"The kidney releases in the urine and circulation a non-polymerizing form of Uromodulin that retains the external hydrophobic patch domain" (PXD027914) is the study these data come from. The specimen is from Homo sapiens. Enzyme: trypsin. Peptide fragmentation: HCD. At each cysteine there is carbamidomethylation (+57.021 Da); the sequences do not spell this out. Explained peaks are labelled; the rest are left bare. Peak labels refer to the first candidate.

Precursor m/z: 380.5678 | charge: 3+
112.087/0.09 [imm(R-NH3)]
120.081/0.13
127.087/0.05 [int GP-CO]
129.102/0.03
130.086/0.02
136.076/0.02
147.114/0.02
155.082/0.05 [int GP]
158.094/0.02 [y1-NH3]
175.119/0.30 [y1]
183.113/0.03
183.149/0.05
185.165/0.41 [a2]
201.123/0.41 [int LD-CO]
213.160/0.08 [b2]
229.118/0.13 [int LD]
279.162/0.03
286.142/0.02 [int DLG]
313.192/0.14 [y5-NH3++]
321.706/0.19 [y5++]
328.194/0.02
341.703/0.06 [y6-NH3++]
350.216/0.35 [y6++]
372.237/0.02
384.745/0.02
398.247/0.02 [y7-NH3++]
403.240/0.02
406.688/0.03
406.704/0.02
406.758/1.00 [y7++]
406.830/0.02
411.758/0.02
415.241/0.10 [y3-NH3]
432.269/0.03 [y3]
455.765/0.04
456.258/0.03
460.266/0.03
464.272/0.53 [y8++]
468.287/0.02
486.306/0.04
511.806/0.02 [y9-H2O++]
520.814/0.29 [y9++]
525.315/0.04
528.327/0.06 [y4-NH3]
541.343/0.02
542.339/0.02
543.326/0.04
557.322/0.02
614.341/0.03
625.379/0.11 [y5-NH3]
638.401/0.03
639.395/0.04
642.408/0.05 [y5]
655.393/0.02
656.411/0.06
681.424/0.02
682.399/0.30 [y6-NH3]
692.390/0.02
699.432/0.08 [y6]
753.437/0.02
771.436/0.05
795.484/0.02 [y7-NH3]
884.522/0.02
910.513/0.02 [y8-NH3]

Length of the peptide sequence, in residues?
It has 10 residues.

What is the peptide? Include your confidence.
VLDLGPITRR
Confidence: 0.99

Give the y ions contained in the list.
y1, y3, y5, y6, y7, y8 and y9.

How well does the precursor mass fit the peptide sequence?
theoretical_mz=380.5680; error=-0.6 ppm.

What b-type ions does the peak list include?
b2.

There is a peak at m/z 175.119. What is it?
The signal at m/z 175.119 is annotated y1: the last residue (R), charge 1+.